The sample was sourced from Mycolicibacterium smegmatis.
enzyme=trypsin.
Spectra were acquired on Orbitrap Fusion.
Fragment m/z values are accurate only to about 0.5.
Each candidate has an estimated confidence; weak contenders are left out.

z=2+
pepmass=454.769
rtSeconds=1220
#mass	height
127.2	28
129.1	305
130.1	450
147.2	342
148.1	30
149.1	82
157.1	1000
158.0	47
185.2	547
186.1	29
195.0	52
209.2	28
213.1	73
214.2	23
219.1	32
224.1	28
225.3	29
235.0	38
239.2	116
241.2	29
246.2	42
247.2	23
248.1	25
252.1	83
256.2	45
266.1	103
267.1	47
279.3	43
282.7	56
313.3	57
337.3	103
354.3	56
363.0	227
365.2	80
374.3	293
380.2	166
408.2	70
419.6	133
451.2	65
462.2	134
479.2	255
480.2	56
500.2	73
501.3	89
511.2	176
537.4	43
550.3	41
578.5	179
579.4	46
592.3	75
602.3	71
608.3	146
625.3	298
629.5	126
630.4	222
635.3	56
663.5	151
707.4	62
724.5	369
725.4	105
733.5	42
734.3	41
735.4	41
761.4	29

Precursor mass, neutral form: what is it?
In daltons, 907.523, from (m/z − 1.00728) × 2.

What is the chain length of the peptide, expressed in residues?
Peptide length = 9 residues.

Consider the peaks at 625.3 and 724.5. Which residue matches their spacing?
The gap equals 99.2 and corresponds to valine (V), which has a residue mass of 99.1.

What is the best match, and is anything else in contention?
ALVNHGAVK (99%)

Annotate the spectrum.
{"a2": 157.1, "b2": 185.2, "y1-NH3": 130.1, "y7": 724.5, "y1": 147.2, "y1-H2O": 129.1, "y6": 625.3, "y4": 374.3, "y7^2": 363.0, "y5": 511.2, "b4-H2O": 380.2, "b7": 663.5, "y6-NH3": 608.3, "y7 isotope": 725.4, "b3-H2O": 266.1, "b6": 592.3, "y7-NH3": 707.4, "a7": 635.3, "y2": 246.2}

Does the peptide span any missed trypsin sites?
No site was missed.

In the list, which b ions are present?
b2, b6 and b7.